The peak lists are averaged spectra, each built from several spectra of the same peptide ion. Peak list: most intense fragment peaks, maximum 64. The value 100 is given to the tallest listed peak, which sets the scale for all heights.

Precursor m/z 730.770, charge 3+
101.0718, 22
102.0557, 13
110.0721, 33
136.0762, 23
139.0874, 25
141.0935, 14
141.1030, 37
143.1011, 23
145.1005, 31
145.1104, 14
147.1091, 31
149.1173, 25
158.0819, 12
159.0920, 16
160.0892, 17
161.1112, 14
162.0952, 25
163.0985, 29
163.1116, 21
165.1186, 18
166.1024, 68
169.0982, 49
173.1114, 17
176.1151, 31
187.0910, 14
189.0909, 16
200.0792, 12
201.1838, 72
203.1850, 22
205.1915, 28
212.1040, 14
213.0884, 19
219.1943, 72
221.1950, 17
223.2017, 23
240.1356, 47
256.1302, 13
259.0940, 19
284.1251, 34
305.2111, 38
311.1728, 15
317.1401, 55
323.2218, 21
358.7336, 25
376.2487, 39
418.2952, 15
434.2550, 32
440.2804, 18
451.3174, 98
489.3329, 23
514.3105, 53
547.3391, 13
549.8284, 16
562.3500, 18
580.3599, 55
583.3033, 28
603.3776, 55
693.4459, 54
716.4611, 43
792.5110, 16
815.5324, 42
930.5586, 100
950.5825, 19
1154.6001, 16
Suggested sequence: (itraq8)-AINLVDPAAAGTVIEK(itraq8)
Confidence: 99%
Elemental formula: C84[13C]14H168N24[15N]2O29
Calculated monoisotopic mass: 2189.2881 Da
Intensity explained: 38%
Cleavages seen: 11 of 15
Residues the ladder does not order: P7-A10, G11-T12
Labelled peaks: imm. E 102.0557, internal-PAA 240.1356, internal-DPA 284.1251, cleaved tag 305.2111, internal-PAAA 311.1728, b1 376.2487, internal-INLV 440.2804, y1 451.3174, b2 489.3329, y2-18 562.3500, y2 580.3599, b3 603.3776, y3 693.4459, b4 716.4611, y4 792.5110, b5 815.5324, b6 930.5586, y6 950.5825

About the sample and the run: The biological source of the sample is Escherichia coli. The peptide ions were fragmented by HCD.